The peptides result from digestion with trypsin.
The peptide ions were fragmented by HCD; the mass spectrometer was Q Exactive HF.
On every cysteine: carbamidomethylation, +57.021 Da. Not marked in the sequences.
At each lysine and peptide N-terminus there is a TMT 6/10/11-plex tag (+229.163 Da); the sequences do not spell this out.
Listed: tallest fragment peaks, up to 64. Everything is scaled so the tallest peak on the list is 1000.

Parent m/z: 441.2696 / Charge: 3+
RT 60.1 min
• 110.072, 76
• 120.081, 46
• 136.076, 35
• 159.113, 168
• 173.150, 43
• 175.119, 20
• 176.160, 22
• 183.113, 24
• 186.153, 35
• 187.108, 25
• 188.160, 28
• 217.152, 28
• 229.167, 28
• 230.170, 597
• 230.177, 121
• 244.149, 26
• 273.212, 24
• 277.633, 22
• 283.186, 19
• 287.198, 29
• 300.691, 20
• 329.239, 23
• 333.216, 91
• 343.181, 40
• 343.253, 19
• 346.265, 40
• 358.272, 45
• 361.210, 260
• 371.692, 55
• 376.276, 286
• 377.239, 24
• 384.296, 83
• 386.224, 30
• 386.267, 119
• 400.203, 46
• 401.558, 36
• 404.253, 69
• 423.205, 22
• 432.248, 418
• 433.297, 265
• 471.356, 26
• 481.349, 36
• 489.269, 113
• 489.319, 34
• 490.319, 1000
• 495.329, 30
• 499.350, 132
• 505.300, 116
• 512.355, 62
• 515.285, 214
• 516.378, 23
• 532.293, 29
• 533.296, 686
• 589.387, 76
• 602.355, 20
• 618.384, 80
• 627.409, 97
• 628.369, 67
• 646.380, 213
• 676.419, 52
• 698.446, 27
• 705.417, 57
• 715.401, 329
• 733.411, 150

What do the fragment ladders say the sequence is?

Precursor m/z 441.2696 at 3+ works out to 1320.787 Da neutral mass.

y ions read from the C-terminal end; the starting point is water plus a proton (19.018):
y1 376.276: +357.258 = K(+229.16)
y2 433.297: +57.021 = G
y3 490.319: +57.022 = G
y4 589.387: +99.068 = V
y5 676.419: +87.032 = S
Taking the last y ion from MH+ leaves 645.38 = unidentified residues

The b ions, taken from the N-terminus, build up from a proton (1.007):
b1 361.210: +360.203 = M with the terminal +229.16
b2 432.248: +71.038 = A
b3 533.296: +101.048 = T
b4 646.380: +113.084 = L/I
b5 733.411: +87.031 = S

The matched peptide reads MATLSVGGK and has a calculated mass of 1320.784 Da. The ladders do not distinguish L from I.

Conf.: 99%
Ion assignments: SV-CO internal at 159.113 | SV internal at 187.108 | y2 2+ at 217.152 | intact tag at 230.170 | a1 at 333.216 | b1 at 361.210 | y1 at 376.276 | a2 at 404.253 | b2 at 432.248 | y2 at 433.297 | y3 at 490.319 | a3 at 505.300 | b3-H2O at 515.285 | b3 at 533.296 | y4 at 589.387 | a4 at 618.384 | b4-H2O at 628.369 | b4 at 646.380 | y5 at 676.419 | a5 at 705.417 | b5-H2O at 715.401 | b5 at 733.411